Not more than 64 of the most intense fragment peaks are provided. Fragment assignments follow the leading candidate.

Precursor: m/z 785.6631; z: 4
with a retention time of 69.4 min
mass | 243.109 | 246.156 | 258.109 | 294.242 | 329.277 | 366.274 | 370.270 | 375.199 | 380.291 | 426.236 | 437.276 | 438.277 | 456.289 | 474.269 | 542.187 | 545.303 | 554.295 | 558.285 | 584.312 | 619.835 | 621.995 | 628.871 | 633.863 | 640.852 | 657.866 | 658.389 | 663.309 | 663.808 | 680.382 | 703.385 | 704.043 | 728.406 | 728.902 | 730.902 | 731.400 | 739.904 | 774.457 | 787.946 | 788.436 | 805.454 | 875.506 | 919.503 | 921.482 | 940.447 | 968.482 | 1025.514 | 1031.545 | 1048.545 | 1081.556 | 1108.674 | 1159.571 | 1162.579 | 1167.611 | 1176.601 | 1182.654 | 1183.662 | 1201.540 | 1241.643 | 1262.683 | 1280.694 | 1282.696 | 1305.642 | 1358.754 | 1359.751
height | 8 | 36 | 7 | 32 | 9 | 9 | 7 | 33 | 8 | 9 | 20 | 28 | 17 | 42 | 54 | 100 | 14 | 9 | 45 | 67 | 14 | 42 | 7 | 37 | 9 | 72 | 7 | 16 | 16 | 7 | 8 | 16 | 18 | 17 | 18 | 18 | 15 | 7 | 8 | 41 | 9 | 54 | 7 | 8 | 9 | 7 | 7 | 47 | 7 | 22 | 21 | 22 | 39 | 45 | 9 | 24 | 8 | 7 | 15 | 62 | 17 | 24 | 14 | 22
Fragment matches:
- int(NQ), 243.109
- y2, 246.156
- int(QE), 258.109
- y3, 375.199
- int(PTLN), 426.236
- y4, 474.269
- y5, 545.303
- int(PTLNQ), 554.295
- b10++, 584.312
- b11++, 640.852
- y6, 658.389
- b12-H2O++, 680.382
- b13-H2O++, 730.902
- b13-H2O++ 13C, 731.400
- b13++, 739.904
- b7, 774.457
- y7-NH3, 788.436
- y7, 805.454
- b8, 875.506
- y8, 919.503
- y9, 1048.545
- y10-NH3, 1159.571
- b10, 1167.611
- y10, 1176.601
- b11-H2O, 1262.683
- b11, 1280.694
- y11, 1305.642
- b12-H2O, 1359.751
Peptide candidates: {"KAPLHNLTYELPTLNQEQENFLAVEAR at M+1": "fairly high, 90%"}
Modified residues: none
Explained intensity: 60%
Backbone bonds with an ion: 15 of 26
Taxon: Homo sapiens
Residues the ladder does not order: K1-L7, Y9-E10, P12-T13, L14-Q16, A26-R27

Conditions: The sample was sourced from Homo sapiens. Experimental condition: strain: U2OS; treatment: hydroxyurea; time: 24 h; extract: His10-SUMO-2 conjugate purification (denaturing). The digesting enzyme was trypsin. The fragmentation method was HCD.